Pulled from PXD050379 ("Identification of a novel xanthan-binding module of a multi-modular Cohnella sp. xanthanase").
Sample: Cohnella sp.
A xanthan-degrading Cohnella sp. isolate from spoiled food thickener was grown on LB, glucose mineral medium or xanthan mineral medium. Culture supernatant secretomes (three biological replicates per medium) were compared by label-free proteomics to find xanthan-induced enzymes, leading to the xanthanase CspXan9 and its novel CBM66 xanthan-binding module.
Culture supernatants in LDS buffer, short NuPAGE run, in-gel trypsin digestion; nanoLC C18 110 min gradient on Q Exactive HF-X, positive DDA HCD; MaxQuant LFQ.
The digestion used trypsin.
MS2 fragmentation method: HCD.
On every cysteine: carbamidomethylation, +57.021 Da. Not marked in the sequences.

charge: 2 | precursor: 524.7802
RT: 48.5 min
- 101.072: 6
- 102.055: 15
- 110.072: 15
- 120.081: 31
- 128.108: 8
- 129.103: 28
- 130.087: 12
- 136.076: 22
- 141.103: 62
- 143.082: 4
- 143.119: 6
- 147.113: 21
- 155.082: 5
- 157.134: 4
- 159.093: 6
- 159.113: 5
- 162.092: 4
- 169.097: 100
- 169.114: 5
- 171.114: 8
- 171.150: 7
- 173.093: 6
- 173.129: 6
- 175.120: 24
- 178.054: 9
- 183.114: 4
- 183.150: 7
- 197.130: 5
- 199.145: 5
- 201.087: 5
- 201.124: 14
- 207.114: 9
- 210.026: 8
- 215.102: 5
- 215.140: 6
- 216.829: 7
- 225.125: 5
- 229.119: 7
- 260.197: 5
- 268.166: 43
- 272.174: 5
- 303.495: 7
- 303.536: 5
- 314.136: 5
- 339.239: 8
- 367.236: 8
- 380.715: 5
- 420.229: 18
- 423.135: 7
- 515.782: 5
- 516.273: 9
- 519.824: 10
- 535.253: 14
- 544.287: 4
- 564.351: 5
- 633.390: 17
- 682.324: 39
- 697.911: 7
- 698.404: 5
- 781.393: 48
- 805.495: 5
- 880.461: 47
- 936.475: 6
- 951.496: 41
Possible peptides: {"PAVVFDCLK": "99%"}
Molecular formula: C48H77N11O13S
Theoretical neutral mass: 1047.5423 Da
Mass error: +3.4 ppm
Explained intensity: 63%
Cleavages seen: 8 of 8
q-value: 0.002
Measured neutral mass: 1047.546 Da
Assignments:
- 101.072: 6 ?
- 102.055: 15 ?
- 110.072: 15 ?
- 120.081: 31 immonium F
- 128.108: 8 ?
- 129.103: 28 y1-H2O
- 130.087: 12 y1-NH3
- 136.076: 22 ?
- 141.103: 62 a2
- 143.082: 4 ?
- 143.119: 6 internal AV-CO
- 147.113: 21 y1
- 155.082: 5 ?
- 157.134: 4 ?
- 159.093: 6 ?
- 159.113: 5 ?
- 162.092: 4 ?
- 169.097: 100 b2
- 169.114: 5 ?
- 171.114: 8 internal AV
- 171.150: 7 internal VV-CO
- 173.093: 6 ?
- 173.129: 6 ?
- 175.120: 24 ?
- 178.054: 9 ?
- 183.114: 4 ?
- 183.150: 7 ?
- 197.130: 5 ?
- 199.145: 5 internal VV
- 201.087: 5 ?
- 201.124: 14 ?
- 207.114: 9 ?
- 210.026: 8 ?
- 215.102: 5 ?
- 215.140: 6 ?
- 216.829: 7 ?
- 225.125: 5 ?
- 229.119: 7 ?
- 260.197: 5 y2
- 268.166: 43 b3
- 272.174: 5 ?
- 303.495: 7 ?
- 303.536: 5 ?
- 314.136: 5 ?
- 339.239: 8 a4
- 367.236: 8 b4
- 380.715: 5 ?
- 420.229: 18 y3
- 423.135: 7 internal FDC
- 515.782: 5 ?
- 516.273: 9 ?
- 519.824: 10 ?
- 535.253: 14 y4
- 544.287: 4 ?
- 564.351: 5 ?
- 633.390: 17 ?
- 682.324: 39 y5
- 697.911: 7 ?
- 698.404: 5 ?
- 781.393: 48 y6
- 805.495: 5 ?
- 880.461: 47 y7
- 936.475: 6 ?
- 951.496: 41 y8